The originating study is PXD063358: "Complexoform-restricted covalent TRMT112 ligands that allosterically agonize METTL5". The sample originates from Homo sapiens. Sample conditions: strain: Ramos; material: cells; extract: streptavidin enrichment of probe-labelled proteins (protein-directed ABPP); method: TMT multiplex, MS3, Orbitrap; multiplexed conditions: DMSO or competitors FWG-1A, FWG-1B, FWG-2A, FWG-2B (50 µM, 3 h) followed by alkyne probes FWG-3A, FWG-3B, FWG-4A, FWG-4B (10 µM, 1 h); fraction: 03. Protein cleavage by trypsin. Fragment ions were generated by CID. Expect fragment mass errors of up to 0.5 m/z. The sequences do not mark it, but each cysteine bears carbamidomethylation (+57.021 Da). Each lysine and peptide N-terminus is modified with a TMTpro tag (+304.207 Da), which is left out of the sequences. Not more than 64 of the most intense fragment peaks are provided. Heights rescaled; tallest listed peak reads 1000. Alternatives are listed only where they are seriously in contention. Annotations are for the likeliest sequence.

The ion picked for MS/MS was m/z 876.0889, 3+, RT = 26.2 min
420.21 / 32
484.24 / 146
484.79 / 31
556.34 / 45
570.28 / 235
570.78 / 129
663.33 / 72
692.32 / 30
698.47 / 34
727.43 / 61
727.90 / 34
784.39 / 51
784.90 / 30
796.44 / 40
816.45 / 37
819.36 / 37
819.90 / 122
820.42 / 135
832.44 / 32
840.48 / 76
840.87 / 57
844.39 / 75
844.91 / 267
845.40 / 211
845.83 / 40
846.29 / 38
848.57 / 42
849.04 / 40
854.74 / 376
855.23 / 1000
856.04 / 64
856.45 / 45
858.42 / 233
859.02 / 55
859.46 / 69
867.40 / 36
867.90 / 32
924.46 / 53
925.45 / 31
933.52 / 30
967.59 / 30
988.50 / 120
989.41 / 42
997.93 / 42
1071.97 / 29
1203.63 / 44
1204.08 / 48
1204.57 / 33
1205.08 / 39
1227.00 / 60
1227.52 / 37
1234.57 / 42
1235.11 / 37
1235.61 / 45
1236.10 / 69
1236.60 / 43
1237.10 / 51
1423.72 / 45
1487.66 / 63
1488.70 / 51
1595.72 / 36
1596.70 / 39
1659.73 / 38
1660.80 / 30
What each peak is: 420.21 b1; 484.24 b3²⁺; 570.28 b5²⁺; 727.43 b9²⁺; 784.39 b11²⁺; 819.90 b12²⁺; 967.59 b3; 988.50 y8; 989.41 y8 iso1; 1487.66 y15; 1488.70 y15 iso1; 1659.73 y17; 1660.80 y17 iso1
Best match: DKDGDGEGAGGAPEEM[+15.9949]PVDR
Match confidence: 99%
Also possible: n/a
PTMs: oxidation on M16; Error: -1.0 ppm; Protein match: Retinoic acid receptor RXR-beta (RXRB, P28702); Protein's organism: Homo sapiens